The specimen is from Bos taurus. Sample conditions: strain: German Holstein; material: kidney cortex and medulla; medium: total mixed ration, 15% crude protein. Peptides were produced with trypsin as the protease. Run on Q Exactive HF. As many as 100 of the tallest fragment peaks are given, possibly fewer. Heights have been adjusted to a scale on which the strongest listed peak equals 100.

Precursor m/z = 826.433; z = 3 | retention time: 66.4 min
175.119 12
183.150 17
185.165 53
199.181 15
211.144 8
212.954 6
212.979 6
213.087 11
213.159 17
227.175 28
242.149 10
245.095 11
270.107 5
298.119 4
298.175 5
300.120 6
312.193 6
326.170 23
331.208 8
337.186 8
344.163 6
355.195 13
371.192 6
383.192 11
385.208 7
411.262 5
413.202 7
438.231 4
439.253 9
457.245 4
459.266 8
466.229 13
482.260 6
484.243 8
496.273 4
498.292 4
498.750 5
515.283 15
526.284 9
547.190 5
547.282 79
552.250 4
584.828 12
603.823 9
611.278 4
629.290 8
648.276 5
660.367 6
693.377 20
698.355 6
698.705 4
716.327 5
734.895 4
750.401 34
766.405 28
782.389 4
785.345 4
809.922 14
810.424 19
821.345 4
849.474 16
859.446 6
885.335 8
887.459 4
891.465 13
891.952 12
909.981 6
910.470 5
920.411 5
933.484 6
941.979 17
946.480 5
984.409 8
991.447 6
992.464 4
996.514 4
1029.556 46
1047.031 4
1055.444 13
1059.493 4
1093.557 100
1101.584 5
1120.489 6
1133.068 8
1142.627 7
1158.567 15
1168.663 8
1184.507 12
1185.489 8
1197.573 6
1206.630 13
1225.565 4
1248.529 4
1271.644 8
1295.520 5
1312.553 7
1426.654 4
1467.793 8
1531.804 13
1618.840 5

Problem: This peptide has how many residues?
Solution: Peptide length = 23 residues.

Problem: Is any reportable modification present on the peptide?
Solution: Yes (deamidation on N3 and oxidation on M15).

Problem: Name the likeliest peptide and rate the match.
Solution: IVN[+0.9840]GPITYSPDILPM[+15.9949]VGPHQGVR
Assignment confidence: 0.98

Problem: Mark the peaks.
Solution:
  175.12 y1
  183.15 internal PI-28
  185.17 a2
  199.18 internal IL-28
  211.14 internal PI
  213.09 internal PD
  213.16 b2
  227.18 internal IL
  245.10 internal PM[+15.9949]
  270.11 internal N[+0.9840]GP
  300.12 internal SPD
  312.19 internal PIT
  326.17 internal PDI
  331.21 y3
  344.16 internal PM[+15.9949]V
  383.19 internal N[+0.9840]GPI
  385.21 b4
  413.20 internal SPDI
  439.25 internal PDIL
  457.25 internal LPM[+15.9949]V
  459.27 y4
  482.26 b5
  498.75 y9^2
  515.28 y10-64^2
  547.28 y10^2
  603.82 y11^2
  660.37 y12^2
  693.38 y6
  750.40 y7
  766.41 y14^2
  809.92 y15^2
  810.42 y15^2 isotope
  849.47 y8
  859.45 b8
  909.98 y17-64^2
  941.98 y17^2
  946.48 b9
  996.51 y9
  1029.56 y10-64
  1093.56 y10
  1133.07 y21^2
  1158.57 b11
  1206.63 y11
  1271.64 b12
  1531.80 y14
  1618.84 y15

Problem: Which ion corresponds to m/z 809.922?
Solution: You are looking at y15^2 at m/z 809.922, which corresponds to the last 15 residues (SPDILPMVGPHQGVR), charge 2+.

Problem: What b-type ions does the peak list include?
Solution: b2, b4, b5, b8, b9, b11 and b12.

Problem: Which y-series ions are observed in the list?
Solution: y1, y3, y4, y6, y7, y8, y9, y10, y11, y12, y14, y15, y17 and y21.

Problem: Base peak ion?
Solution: The peak at m/z 1093.557 comes from y10, that is, the last 10 residues (PMVGPHQGVR), charge 1+.